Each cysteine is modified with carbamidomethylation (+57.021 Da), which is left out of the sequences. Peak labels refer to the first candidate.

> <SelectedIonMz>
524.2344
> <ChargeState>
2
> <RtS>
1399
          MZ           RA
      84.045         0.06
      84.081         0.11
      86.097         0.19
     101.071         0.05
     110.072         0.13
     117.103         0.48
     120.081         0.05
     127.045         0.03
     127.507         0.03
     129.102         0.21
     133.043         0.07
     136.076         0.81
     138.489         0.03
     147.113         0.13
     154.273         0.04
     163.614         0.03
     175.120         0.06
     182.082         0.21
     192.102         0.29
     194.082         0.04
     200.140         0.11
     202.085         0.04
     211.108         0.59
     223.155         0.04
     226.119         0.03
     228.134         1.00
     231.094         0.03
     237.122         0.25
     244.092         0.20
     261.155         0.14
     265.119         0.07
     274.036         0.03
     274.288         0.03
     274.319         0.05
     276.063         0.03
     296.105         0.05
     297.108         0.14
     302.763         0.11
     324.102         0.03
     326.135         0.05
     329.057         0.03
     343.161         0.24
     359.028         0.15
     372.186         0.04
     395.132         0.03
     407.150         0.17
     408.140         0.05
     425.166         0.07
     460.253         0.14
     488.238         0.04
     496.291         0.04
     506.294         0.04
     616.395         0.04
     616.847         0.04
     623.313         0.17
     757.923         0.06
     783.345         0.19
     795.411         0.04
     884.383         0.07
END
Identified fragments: y1+ +K (147.113), y2+ +N (261.155), y4+ +AQ (460.253), y5+ +Y (623.313), y6+ +C (783.345), y7+ +T (884.383), b2+ +YT (265.119), y1-H2O+ (129.102), y3-NH3+ (372.186), a2+ (237.122), Imm-Q-NH3 (84.045), Imm-K-NH3 (84.081), Imm-Q (101.071), Imm-C(cam) (133.043), Imm-Y (136.076)
Shortlist:
1) YTCYAQNK - firm
Formula: C45H66N12O15S | Theoretical neutral mass: 1046.4491 Da | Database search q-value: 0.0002

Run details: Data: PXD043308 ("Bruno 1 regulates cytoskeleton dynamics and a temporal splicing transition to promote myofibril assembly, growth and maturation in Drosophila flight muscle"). organism=Drosophila melanogaster. Conditions of this sample: material: flight muscle. Enzyme used for proteolysis: trypsin. Instrument used: Q Exactive HF. Fragmentation used: HCD.